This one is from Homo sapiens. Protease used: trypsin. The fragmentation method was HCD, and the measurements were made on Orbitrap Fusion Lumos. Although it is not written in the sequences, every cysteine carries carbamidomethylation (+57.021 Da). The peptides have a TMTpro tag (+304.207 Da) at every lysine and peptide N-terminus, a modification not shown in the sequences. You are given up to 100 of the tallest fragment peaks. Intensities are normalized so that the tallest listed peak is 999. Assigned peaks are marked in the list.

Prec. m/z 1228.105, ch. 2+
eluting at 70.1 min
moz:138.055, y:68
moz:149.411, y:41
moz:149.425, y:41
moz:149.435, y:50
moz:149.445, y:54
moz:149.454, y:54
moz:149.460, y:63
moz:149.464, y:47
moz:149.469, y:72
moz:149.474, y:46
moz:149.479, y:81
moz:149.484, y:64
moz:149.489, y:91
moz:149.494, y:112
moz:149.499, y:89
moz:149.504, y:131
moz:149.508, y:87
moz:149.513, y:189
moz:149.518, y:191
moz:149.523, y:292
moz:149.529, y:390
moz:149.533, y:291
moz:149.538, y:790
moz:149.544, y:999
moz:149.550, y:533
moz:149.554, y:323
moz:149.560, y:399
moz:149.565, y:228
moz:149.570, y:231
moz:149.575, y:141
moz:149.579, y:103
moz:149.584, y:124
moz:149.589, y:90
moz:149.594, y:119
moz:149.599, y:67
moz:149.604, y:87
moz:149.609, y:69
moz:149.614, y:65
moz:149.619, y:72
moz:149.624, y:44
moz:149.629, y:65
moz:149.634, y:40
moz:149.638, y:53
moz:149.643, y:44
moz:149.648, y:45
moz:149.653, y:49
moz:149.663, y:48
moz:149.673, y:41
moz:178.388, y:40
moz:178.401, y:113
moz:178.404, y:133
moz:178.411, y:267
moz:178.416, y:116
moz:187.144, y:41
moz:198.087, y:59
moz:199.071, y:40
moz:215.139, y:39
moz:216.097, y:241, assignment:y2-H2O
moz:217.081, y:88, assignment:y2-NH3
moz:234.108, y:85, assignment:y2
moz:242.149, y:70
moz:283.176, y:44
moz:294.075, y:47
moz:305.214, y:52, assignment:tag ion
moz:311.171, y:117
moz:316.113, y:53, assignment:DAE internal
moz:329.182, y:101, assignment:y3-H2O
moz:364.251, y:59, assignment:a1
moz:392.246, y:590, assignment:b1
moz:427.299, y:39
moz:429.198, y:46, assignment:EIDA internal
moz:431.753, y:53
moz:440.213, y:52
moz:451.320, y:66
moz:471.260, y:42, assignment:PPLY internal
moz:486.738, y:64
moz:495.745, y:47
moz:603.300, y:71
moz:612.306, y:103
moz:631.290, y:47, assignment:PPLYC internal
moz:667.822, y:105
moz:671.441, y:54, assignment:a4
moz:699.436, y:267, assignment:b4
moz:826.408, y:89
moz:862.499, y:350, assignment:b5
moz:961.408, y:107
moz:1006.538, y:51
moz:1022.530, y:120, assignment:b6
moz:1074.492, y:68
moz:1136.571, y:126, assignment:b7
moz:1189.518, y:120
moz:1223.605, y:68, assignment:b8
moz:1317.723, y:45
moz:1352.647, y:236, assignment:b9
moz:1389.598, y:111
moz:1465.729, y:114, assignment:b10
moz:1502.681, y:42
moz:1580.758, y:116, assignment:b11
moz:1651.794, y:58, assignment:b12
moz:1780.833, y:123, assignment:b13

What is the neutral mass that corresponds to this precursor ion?
It is 2454.195 Da, since (m/z − 1.00728) × 2 gives that value.

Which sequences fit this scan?
SPPLYCNSEIDAEINTLQS [0.99]

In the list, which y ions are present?
y2.